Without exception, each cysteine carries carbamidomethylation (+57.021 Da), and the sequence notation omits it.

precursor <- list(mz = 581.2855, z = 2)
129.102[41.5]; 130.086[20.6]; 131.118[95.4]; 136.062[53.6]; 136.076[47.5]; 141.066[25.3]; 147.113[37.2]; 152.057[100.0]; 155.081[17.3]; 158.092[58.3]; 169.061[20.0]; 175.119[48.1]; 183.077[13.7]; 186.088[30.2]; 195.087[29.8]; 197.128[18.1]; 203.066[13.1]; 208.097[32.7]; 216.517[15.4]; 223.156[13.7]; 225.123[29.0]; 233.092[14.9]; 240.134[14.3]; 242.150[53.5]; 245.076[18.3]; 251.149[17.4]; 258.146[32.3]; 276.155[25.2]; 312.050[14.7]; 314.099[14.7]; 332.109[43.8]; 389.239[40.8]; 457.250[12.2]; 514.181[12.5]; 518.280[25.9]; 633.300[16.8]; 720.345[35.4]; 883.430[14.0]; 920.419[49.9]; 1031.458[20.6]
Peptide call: LQAESDELEK (99%)
Mods: none
Precursor error: +0.3 ppm
Cleavages seen: 7 of 9
Protein: DNA topoisomerase 4 subunit A (parC, B4F2J2)
Order taken from the database: L1-Q2, A3-E4
Fragment assignments: y(1)-H2O = 129.102; y(1)-NH3 = 130.086; y(1) = 147.113; b(2)-NH3 = 225.123; b(2) = 242.150; y(2)-H2O = 258.146; y(2) = 276.155; ESD-H2O internal = 314.099; ESD internal = 332.109; y(3) = 389.239; y(4) = 518.280; y(5) = 633.300; y(6) = 720.345; y(8) = 920.419; y(9)-NH3 = 1031.458

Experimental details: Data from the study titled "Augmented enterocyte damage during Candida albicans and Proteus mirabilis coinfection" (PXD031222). Organisms in this study: Candida albicans and Proteus mirabilis HI4320. Experimental condition: strain: HI4320; medium: KBM cell culture medium; treatment: none (unconditioned medium); time: 5 h. Digestion: trypsin. Which instrument? Q Exactive HF.